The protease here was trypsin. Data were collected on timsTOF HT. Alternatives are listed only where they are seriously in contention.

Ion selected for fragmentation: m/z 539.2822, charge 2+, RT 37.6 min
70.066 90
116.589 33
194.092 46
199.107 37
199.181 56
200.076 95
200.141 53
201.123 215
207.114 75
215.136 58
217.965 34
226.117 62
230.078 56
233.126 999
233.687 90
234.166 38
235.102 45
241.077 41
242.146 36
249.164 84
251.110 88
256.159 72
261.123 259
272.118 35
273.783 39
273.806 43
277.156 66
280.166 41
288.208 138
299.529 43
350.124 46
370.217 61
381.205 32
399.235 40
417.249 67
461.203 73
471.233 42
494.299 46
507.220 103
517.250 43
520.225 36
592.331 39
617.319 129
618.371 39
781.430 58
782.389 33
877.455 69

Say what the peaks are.
mz,ion
288.208,y2+ +LR
417.249,y3+ +E
617.319,y5+ +AE
877.455,y7+ +PY
201.123,b2+ +LS
399.235,y3-H2O+
280.166,b3-H2O+
70.066,immonium P

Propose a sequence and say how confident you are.
LSPYAEELR, fairly high

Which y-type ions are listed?
y2, y3, y5 and y7.

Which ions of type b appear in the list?
b2.

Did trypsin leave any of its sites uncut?
There are none.

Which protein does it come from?
Apolipoprotein A-IV (LOC125182720, A0A8B9EF10, Anser cygnoides), residues 135 to 143.